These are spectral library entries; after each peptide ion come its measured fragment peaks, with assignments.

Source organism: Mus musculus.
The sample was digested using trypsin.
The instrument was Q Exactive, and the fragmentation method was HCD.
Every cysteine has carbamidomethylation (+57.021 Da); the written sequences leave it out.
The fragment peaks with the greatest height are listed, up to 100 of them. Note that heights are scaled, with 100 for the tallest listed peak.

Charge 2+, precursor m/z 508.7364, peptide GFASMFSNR
72.0811;21%
74.0604;9%
77.4492;2%
84.0447;17%
84.0810;14%
86.0920;2%
86.0968;100%
87.0555;5% immonium N
88.0396;4%
92.1672;10%
93.5983;3%
101.0711;14%
102.0552;11%
103.7828;3%
104.0530;12% immonium M
110.0715;11%
112.4401;2%
119.9326;2%
120.0809;39% immonium F
129.1026;22%
130.0865;6%
136.0758;18%
143.1185;4%
147.1129;15%
155.1179;3%
157.1334;7%
159.0766;3%
167.6936;3%
173.1284;4%
175.1188;16% y1
177.1023;53% a2
181.0614;2%
187.1080;16%
187.1447;8%
191.0865;2%
197.1290;4%
199.1804;8%
201.1234;6%
205.0974;32% b2
207.1129;7%
215.1031;3%
216.1003;3%
219.1155;6%
225.0969;3%
226.0835;3%
227.1766;3%
228.1347;3%
229.1172;4%
234.1434;4%
235.1083;6%
276.1335;8% b3
277.1404;3%
289.1627;3% y2
296.1993;3%
297.1224;8%
347.2262;5%
354.1426;3%
376.1948;7% y3
523.2631;19% y4
544.3195;4%
566.2938;4%
589.3531;8%
645.3676;8%
654.3015;9% y5
687.4277;3%
717.1000;3%
718.2051;3%
741.3340;24% y6
770.3416;4%
802.4630;4%
812.3732;17% y7
Certainty: very high

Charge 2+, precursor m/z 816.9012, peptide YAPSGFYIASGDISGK
120.0810;17% immonium F
129.1024;10% y1-H2O
130.0655;3%
130.0867;5% y1-NH3
136.0759;29% immonium Y
141.1014;3%
147.1130;8% y1
157.0974;12% int(PS-CO)
157.1334;3% int(IA-CO)
159.0922;5%
168.0865;3%
175.1190;9%
185.0925;25% int(PS)
185.1296;3% int(IA)
186.1229;3% y2-H2O
187.0720;3%
187.1444;3%
192.2934;3%
199.1801;3%
201.1238;6% int(IS)
204.1346;13% y2
205.0987;3% int(GF)
207.1134;32% a2
218.9708;3%
219.1501;4%
224.1029;11% int(PSG-H2O)
227.0664;5%
233.1648;3%
235.1079;16% b2
242.1140;17% int(PSG)
246.1563;7%
247.1438;4%
249.0987;3%
258.1447;6% int(ISG)
259.1408;7%
261.1602;7%
267.1080;3%
281.1848;3%
286.1398;29% int(GDI)
291.1667;26% y3
299.0612;4%
331.1252;4% int(ASGD)
361.1871;31%
371.1222;4%
389.1824;26% int(PSGF)
404.2537;19% y4
405.2127;5%
419.1983;4%
433.2064;13%
444.2140;4%
460.2203;4%
484.2071;12%
488.2845;4%
496.2463;5%
501.2751;4%
504.2801;6%
524.2513;13%
532.2766;6%
534.2373;10%
552.2450;21% int(PSGFY)
576.3022;17% y6
595.2971;4%
598.2834;5%
623.2833;8% b6
631.2780;7%
637.3391;7%
654.3116;5%
655.3132;6%
663.3311;29% y7
665.3327;16% int(PSGFYI)
687.3187;4%
699.8490;100% y14^2
734.3690;63% y8
741.3450;6%
742.3453;7%
759.3554;5%
764.3141;4%
788.3927;5%
847.4528;45% y9
852.3927;5%
878.4003;7%
884.4476;79%
899.4230;6% b8
973.4220;4%
995.4584;11%
996.4460;6%
1010.5182;55% y10
1013.4907;7%
1014.4671;6%
1100.5226;58%
1157.5784;9% y11
1199.5985;13%
1214.6071;26% y12
1215.6296;18%
1231.6021;8%
1301.6384;29% y13
1302.6580;17%
1303.6362;6%
1392.7343;5%
1398.6877;30% y14
Certainty: very high

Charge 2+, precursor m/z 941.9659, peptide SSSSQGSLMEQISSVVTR
130.0659;11%
133.0434;34%
136.0757;17%
142.7329;10%
143.1183;12%
147.1133;17%
153.0671;17%
165.1014;11%
168.0650;14%
175.1196;30% y1
216.0980;14%
226.1191;14%
242.1501;27%
243.0790;13%
244.0953;14% b3-H2O
246.1578;31%
261.1263;14%
276.1681;21% y2
308.0744;40%
313.1139;18%
331.1426;54%
371.1888;15%
375.2359;34% y3
387.1703;18%
388.0992;22%
432.2354;25%
472.2203;20%
478.1801;28%
492.1940;25%
499.2828;17%
503.2744;47%
539.2864;18%
545.2576;24%
546.2440;18%
563.5243;19%
572.2232;47%
591.2632;28%
615.3070;20%
641.2048;33%
641.2964;24%
643.2580;29%
648.3683;53% y6
698.3088;25%
703.3546;74%
717.3329;23%
727.2945;21%
761.4548;41% y7
816.4418;33%
845.3026;23%
865.3701;21% b9
888.4824;28%
889.5081;44% y8
892.4185;21%
909.4504;30%
909.9705;29%
933.4581;23% prec-NH3^2
988.5248;70%
1018.5547;70% y9
1021.6900;24%
1090.5630;28%
1149.5842;66% y10
1203.6105;44%
1204.6124;57%
1262.6776;58% y11
1290.6526;100%
1291.6385;85%
1307.6478;26%
1349.7223;30% y12
1403.7335;31%
1406.7299;67% y13
Certainty: very high

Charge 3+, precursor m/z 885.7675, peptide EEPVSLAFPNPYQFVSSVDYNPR
185.1290;10%
185.1649;12%
191.7560;9%
202.0825;15%
212.1019;30%
215.1400;12%
233.1289;16%
233.1655;12%
237.2345;11%
242.0758;10%
254.1502;17%
255.1440;10% y2-NH3
259.1031;25%
266.1496;16%
270.1082;25%
272.1733;23% y2
283.1422;12%
284.6379;10%
383.1929;49%
386.2064;18%
389.1833;31% int(PYQ)
390.1462;16%
413.2051;13% int(EPVS)
517.2973;14%
549.2784;31% y4
554.3945;13%
612.0558;14%
612.8624;38%
615.3524;18% int(PVSLAF)
630.3789;23%
637.6722;22%
664.3123;26% y5
726.3737;21% b7
743.4615;31%
763.3823;18% y6
803.9512;53%
831.4364;14%
834.3934;15% y14-H2O^2
845.4291;16%
850.4006;33% y7
858.2072;16%
873.4390;33% b8
877.4496;21%
937.4367;100% y8
938.4573;23%
966.4608;16%
1034.4764;26%
1036.4862;40% y9
1083.0516;26%
1142.5464;17%
1183.5780;46% y10
1224.7296;68%
1225.7051;22%
1311.6265;23% y11
1365.5356;17%
1878.3448;19%
Certainty: very high

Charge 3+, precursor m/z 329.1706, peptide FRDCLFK
70.0656;8%
72.0813;16%
74.0605;2% y1^2
84.0448;2%
84.0812;12% immonium K-NH3
86.0968;68% immonium L/I
88.0397;1% immonium D
92.1633;1%
92.1696;2%
98.9778;2%
98.9845;100%
100.9885;2%
101.1078;1% immonium K
102.0554;2%
110.0718;3%
112.0869;2% immonium R-NH3
116.0167;2%
116.9950;2%
120.0811;33% immonium F
129.1026;15% y1-H2O
130.0866;7% y1-NH3
133.0429;1% immonium C(cam)
136.0757;3%
142.1228;1%
143.1183;2%
147.1130;14% y1
156.0775;3%
169.1338;1%
174.9924;35%
175.1191;4%
176.9894;16%
185.1649;3%
187.1438;5%
193.0971;1%
197.1293;1%
199.1807;4%
213.1600;1%
215.1395;4%
218.1507;4%
218.6197;1%
227.1758;2%
233.1662;1%
251.0009;3%
252.9978;6%
260.1971;2%
272.1361;1%
276.1246;3%
276.1705;1% y2-H2O
278.1552;1%
280.1670;1%
287.1507;1% b2-NH3
294.1827;6% y2
331.2339;2%
332.6660;1%
371.2313;2%
404.1716;1%
419.2046;3% b3
419.7169;2% y6^2
420.2156;2% y6^2 M+1
430.2766;4%
432.1685;1% int(RDC)
436.2302;1%
444.3187;4%
488.2242;1%
545.3702;5%
551.2391;1% a4
560.3087;1%
579.2357;4% b4
Certainty: very high